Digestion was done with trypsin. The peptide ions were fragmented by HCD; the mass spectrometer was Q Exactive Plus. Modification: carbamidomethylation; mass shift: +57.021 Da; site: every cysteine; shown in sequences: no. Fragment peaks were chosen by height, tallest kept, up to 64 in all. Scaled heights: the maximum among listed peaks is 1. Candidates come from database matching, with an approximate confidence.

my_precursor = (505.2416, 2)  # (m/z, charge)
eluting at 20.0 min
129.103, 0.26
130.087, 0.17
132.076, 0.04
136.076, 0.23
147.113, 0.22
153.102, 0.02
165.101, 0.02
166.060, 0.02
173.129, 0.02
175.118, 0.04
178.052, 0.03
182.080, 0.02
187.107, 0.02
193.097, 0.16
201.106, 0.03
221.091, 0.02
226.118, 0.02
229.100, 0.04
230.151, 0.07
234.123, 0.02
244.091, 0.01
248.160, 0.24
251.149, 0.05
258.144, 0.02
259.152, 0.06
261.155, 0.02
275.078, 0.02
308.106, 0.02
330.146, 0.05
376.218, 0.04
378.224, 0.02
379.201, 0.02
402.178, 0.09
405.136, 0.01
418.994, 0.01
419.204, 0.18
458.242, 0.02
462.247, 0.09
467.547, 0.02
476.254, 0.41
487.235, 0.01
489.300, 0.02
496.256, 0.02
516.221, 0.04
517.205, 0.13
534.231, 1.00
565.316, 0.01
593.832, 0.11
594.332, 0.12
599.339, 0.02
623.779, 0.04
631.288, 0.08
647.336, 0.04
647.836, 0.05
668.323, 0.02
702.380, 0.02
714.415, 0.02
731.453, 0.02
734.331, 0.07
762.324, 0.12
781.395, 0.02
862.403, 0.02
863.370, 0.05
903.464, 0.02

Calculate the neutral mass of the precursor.
1008.469 Da [(m/z − 1.00728) × 2].

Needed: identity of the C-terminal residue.
It is lysine (K).

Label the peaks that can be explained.
y1 at 147.11; y2 at 248.16; y3 at 379.20; y4 at 476.25; b3 at 419.20; b4 at 534.23; b5 at 631.29; b6 at 762.32; b7 at 863.37; y1-H2O at 129.10; y1-NH3 at 130.09; y2-H2O at 230.15; y4-H2O at 458.24; b3-NH3 at 402.18; b4-H2O at 516.22; b4-NH3 at 517.21; a6 at 734.33; int PM-CO at 201.11; int PM at 229.10; int PMT at 330.15

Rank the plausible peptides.
1. RFDDPMTK (99%)

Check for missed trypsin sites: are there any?
1 left uncut: after R1.